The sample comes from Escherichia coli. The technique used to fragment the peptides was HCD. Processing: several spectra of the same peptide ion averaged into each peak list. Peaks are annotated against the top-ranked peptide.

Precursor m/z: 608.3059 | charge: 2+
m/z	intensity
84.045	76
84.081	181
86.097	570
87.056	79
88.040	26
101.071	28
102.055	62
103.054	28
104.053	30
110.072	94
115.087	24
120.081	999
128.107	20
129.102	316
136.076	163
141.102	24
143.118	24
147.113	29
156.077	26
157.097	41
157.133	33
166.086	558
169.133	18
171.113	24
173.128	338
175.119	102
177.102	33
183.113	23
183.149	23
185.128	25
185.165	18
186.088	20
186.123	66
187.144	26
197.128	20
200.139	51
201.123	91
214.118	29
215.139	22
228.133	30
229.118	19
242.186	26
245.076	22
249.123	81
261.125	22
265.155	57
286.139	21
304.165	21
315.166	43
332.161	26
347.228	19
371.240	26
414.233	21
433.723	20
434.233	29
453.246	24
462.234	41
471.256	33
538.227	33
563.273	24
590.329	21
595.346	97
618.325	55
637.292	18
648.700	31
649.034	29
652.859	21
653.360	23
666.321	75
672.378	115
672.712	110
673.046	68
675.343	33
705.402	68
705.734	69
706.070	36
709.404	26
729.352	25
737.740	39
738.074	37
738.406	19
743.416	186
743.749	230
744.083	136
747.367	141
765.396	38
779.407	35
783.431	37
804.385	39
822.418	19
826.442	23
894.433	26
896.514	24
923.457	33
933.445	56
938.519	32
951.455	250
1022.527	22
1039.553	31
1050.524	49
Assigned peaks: 84.045 imm. E-H2O | 84.081 imm. K-NH3 | 86.097 imm. L/I | 88.040 imm. D | 102.055 imm. E | 120.081 imm. F | 166.086 y1 | 265.155 y2 | 286.139 b3 | 304.165 y3-H2O | 414.233 b4 | 453.246 b5-H2O | 462.234 internal KGFE | 471.256 b5 | 590.329 a6 | 618.325 b6 | 729.352 b7-H2O | 747.367 b7 | 894.433 b8 | 923.457 a9 | 933.445 b9-H2O | 951.455 b9 | 1022.527 a10 | 1050.524 b10
Suggested sequence: GDLKGFEFGVF, probability 99%
Modifications: none; Formula: C59H82N12O16; Explained intensity: 45%; Cleavages seen: 8 of 10; Source protein: Leu/Ile/Val-binding protein (livJ, P0AD96); Protein positions: 345-355; Order taken from the database: G1-L3